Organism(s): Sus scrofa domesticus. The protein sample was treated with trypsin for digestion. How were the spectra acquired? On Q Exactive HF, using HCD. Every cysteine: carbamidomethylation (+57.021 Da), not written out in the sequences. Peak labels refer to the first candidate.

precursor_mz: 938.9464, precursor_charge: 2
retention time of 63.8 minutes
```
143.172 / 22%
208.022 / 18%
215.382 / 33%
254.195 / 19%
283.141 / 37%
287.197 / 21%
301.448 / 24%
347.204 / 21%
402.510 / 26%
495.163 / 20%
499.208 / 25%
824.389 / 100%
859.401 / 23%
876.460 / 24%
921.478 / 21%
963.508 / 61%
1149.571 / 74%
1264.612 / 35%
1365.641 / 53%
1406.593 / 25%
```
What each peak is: 347.204 = y3 +ATR, 963.508 = y9, 1149.571 = y11 +GE, 1264.612 = y12 +N[Deamidated], 1365.641 = y13 +T, 824.389 = y16 2+ +PGQ, 859.401 = y17-NH3 2+, 283.141 = internal PGQ
Top candidate: AASPGQTN[Deamidated]GESSTEVLATR
Match probability: 0.90
Modified residues: deamidation on N8
Chemical formula: C75H125N23O33
Calculated mass: 1875.8810 Da
Error: -1.5 ppm
Matched intensity: 59%
Cleavages seen: 6 of 18
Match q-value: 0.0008
Order not shown by the fragments: A1-S3, P4-Q6, G9-E10, S11-L16, A17-R19